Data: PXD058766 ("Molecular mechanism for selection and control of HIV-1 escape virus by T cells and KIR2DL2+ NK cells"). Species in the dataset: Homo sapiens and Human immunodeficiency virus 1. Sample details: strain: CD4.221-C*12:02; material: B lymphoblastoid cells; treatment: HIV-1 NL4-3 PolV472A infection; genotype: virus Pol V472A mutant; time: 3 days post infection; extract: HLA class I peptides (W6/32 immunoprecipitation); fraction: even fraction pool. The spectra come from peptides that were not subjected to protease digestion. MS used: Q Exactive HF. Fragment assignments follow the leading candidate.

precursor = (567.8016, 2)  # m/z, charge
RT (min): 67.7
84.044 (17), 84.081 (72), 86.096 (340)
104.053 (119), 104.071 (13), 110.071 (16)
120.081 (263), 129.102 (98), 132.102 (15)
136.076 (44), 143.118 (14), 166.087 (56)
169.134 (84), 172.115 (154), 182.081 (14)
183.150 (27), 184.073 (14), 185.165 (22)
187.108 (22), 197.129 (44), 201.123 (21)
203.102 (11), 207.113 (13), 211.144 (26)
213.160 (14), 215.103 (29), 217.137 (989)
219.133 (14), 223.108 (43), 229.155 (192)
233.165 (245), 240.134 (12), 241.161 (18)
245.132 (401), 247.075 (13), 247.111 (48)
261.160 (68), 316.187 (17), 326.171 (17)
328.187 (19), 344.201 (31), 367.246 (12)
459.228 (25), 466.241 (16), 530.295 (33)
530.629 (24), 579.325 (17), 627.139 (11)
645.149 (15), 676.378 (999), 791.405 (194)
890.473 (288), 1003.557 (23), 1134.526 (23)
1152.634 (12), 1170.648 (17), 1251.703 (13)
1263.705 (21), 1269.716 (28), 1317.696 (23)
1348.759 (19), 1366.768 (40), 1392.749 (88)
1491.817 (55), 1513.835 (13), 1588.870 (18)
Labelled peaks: 676.378 = y6, 217.137 = a2, 245.132 = b2, 86.096 = immonium L/I, 890.473 = y8, 120.081 = immonium F, 791.405 = y7, 104.053 = immonium M, 166.087 = y1, 223.108 = y2, 344.201 = b3, 215.103 = internal VD, 183.150 = internal PL-CO, 211.144 = internal PL, 459.228 = b4, 1003.557 = y9, 187.108 = internal VD-CO, 185.165 = internal IV-CO, 328.187 = internal IVD, 579.325 = y5, 326.171 = internal DPL, 466.241 = y4, 213.160 = internal IV, 367.246 = internal PLR
Candidate sequences:
1. MIVDPLRSGF, 0.99
Mods: none
Formula: C51H83N13O14S
Monoisotopic mass: 1133.5903 Da
Error: -1.5 ppm
Share of listed intensity explained: 70%
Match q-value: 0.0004
Organism: Homo sapiens
Precursor neutral mass: 1133.589 Da